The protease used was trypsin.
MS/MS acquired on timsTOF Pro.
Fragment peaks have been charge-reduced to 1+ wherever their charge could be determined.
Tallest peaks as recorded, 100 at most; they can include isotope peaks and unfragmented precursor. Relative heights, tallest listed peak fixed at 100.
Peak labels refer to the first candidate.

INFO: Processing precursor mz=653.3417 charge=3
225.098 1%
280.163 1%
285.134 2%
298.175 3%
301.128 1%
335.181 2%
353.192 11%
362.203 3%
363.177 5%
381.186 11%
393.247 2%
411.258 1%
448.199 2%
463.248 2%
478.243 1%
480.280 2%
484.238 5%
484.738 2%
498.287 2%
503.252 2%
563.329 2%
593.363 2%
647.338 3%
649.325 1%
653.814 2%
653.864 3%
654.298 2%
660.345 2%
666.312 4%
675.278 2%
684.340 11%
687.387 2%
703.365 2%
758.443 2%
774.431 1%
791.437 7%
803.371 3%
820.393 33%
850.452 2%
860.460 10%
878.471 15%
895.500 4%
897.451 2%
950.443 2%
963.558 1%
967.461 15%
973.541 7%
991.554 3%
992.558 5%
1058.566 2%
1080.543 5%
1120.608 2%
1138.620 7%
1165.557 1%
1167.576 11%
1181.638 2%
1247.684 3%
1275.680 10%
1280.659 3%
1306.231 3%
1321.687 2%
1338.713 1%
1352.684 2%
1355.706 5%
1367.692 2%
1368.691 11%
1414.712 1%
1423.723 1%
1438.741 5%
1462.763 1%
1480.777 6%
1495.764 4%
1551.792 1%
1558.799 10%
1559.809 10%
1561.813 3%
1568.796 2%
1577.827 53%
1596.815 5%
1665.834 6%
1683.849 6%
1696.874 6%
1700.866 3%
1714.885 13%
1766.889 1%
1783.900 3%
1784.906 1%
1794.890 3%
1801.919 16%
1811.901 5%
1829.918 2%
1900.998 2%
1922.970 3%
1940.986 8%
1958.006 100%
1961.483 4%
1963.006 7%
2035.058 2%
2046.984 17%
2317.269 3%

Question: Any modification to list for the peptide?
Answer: None.

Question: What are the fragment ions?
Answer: y3 at 362.203, y4 at 463.248, y7 at 820.393, y8 at 967.461, y8++ at 484.238, y9 at 1080.543, y10 at 1167.576, y11 at 1280.659, y12 at 1367.692, y13 at 1480.777, y14 at 1577.827, y15 at 1714.885, y16 at 1801.919, y17 at 1900.998, b4 at 381.186, b5 at 478.243, b8 at 791.437, b9 at 878.471, b10 at 991.554, b11 at 1138.620, b12 at 1275.680, b13 at 1438.741, b14 at 1495.764, b15 at 1596.815, b16 at 1683.849, b17 at 1811.901, y6-NH3 at 666.312, y7-NH3 at 803.371, y8-NH3 at 950.443, y13-H2O at 1462.763, y15-H2O at 1696.874, y16-H2O at 1783.900, b4-H2O at 363.177, b7-H2O at 660.345, b9-H2O at 860.460, b10-H2O at 973.541, b11-H2O at 1120.608, b16-H2O at 1665.834, b17-NH3 at 1794.890, b17-H2O++ at 897.451, a4 at 353.192, a10 at 963.558, a12 at 1247.684, parent-H2O+++ at 647.338, parent at 1958.006, int(SH) at 225.098, int(PLS-H2O) at 280.163, int(FH) at 285.134, int(PLS) at 298.175, int(HY) at 301.128, int(PLSI) at 411.258, int(FHY) at 448.199, int(PLSIS) at 498.287, y8++ isotope at 484.738, y16-H2O isotope at 1784.906

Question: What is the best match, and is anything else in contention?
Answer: GVSHPLSISIFHYGTSQK [almost certain, 99%]

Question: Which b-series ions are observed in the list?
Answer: b4, b5, b8, b9, b10, b11, b12, b13, b14, b15, b16 and b17.

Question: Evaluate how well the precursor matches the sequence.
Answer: Error in ppm: -1.3 (calculated m/z 653.3425).

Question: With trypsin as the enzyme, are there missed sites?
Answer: No, none.

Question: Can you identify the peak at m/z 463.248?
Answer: That peak, m/z 463.248, is y4: the last 4 residues (TSQK), charge 1+.